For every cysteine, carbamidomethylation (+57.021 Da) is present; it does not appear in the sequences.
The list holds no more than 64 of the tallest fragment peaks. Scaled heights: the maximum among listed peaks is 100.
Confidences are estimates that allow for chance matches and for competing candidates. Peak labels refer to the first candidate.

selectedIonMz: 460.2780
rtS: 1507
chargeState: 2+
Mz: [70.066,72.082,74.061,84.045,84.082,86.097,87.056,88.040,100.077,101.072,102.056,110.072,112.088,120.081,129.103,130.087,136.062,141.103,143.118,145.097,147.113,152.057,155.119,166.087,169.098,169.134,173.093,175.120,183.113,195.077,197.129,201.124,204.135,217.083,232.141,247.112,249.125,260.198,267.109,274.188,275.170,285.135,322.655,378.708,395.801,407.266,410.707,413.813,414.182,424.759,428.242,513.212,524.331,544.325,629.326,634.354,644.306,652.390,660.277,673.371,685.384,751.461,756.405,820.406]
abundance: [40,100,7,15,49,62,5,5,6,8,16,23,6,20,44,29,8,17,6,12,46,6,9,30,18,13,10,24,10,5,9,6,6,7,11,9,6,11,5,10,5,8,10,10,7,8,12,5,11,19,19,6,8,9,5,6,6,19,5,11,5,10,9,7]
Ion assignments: y1 +R (175.120), y4 +VIH (524.331), y5 +Q (652.390), y6 +V (751.461), y7^2 +P (424.759), b2 +AP (169.098), a2 (141.103), Imm-P (70.066), Imm-V (72.082), Imm-Q-NH3 (84.045), Imm-L/I (86.097), Imm-Q (101.072), Imm-H (110.072), Imm-R-NH3 (112.088)
Proposed peptide: APVQVIHR (high, 99%)
PTMs: none
Theoretical neutral mass: 918.5399 Da
Precursor error: +1.6 ppm
Cleavages seen: 5 of 7
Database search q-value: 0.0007
From protein: Proteasomal ATPase-associated factor 1 (PAAF1, Q9BRP4)
Protein positions: 313-320
Precursor neutral mass: 918.541 Da
Residues the ladder does not order: V5-H7
Looks chimeric with: VM[+15.9949]EHFIK, 2+, precursor 460.24. Ions: y1 (147.113), b2 (247.112), y2 (260.198), y3 (407.266), b4 (513.212), y4 (544.325), y5 (673.371), y6 (820.406)

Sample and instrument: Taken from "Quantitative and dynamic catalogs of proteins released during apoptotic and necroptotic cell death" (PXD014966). organism=Homo sapiens. Experimental condition: time: 3 h; method: label-free. Proteolytic enzyme: trypsin. Fragmentation used: HCD.